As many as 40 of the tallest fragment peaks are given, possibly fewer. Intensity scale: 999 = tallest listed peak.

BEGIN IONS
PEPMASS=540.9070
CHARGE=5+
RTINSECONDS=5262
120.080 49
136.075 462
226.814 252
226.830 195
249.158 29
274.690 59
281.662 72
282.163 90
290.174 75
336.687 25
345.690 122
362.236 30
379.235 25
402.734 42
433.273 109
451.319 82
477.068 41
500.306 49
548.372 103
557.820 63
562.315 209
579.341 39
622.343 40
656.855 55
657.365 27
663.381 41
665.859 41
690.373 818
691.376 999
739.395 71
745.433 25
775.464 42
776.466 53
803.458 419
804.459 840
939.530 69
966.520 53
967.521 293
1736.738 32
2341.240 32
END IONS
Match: (+304.21)-DFK(+304.21)DESFISQFLSPK(+304.21) (confidence 90%)
PTMs: a TMTpro tag on the N-terminus, a TMTpro tag on K3 and a TMTpro tag on K15
Molecular formula: C107[13C]21H197N21[15N]6O35
Calculated mass: 2699.4992 Da
Mass error: -0.2 ppm
Interpreted peaks:
* 120.080 = immonium F
* 274.690 = y2(2+)
* 451.319 = y1
* 500.306 = b3(2+)
* 548.372 = y2
* 557.820 = b4(2+)
* 622.343 = b5(2+)
* 656.855 = b6-H2O(2+)
* 665.859 = b6(2+)
* 739.395 = b7(2+)

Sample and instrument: The digest was prepared with trypsin. Recorded on Orbitrap Fusion Lumos.